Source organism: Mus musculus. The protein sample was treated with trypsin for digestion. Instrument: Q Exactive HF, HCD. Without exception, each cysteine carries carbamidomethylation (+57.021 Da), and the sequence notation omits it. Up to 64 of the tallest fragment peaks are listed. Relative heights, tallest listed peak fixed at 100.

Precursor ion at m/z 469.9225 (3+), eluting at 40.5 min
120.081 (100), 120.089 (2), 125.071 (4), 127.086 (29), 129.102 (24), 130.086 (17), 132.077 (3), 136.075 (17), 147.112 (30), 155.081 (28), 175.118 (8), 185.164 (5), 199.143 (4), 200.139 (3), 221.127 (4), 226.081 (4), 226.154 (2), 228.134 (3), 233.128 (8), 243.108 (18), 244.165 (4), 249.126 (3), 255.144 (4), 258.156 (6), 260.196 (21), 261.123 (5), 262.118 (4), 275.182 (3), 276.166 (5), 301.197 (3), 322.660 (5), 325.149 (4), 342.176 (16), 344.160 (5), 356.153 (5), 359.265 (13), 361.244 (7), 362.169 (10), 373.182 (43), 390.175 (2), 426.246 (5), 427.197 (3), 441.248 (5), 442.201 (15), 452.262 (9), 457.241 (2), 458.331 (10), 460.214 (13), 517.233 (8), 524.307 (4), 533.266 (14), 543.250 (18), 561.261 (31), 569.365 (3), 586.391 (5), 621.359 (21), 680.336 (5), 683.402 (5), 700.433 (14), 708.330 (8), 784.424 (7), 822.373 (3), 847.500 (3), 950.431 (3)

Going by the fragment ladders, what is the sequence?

A neutral mass of 1406.746 Da follows from the precursor at m/z 469.9225 with charge 3+.

Series: y; read from: C-terminus; start: water plus a proton (19.018):
y1 147.112: +128.094 = K
y2 260.196: +113.084 = L/I
y3 359.265: +99.069 = V
y4 458.331: +99.066 = V
y5 586.391: +128.060 = Q
y6 700.433: +114.042 = N
y7 847.500: +147.067 = F
Whole peptide (MH+) minus the last y ion: 560.25 = residues not identified by this step

b series (read from the N-terminus; start 1.007, a proton):
b2 258.156: +257.149 = perhaps E + K, or R + T (order unknown)
b3 373.182: +115.026 = perhaps D
b4 460.214: +87.032 = S
b5 561.261: +101.047 = T
b6 708.330: +147.069 = F
b7 822.373: +114.043 = N
b8 950.431: +128.058 = Q

Together the steps give (257.149 Da)(115.026 Da)STFNQVVLK, with each open stretch written as its mass. L = Leu or Ile.

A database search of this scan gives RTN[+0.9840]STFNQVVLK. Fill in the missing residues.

RT weighs 257.149, for the gap of 257.149.
N[+0.9840] weighs 115.027, for the gap of 115.026.
The peptide's calculated mass is 1406.752 Da.

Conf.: confident, 99%
Peak annotations:
147.11  y1 +K
260.20  y2 +L
359.27  y3 +V
458.33  y4 +V
586.39  y5 +Q
700.43  y6 +N
847.50  y7 +F
258.16  b2 +RT
373.18  b3 +N[+0.9840]
460.21  b4 +S
561.26  b5 +T
708.33  b6 +F
822.37  b7 +N
950.43  b8 +Q
129.10  y1-H2O
130.09  y1-NH3
569.37  y5-NH3
683.40  y6-NH3
356.15  b3-NH3
442.20  b4-H2O
543.25  b5-H2O
533.27  a5
680.34  a6
199.14  internal VV
200.14  internal QV-CO
228.13  internal QV
243.11  internal NQ
262.12  internal FN
342.18  internal NQV
390.18  internal FNQ
441.25  internal NQVV
120.08  imm(F)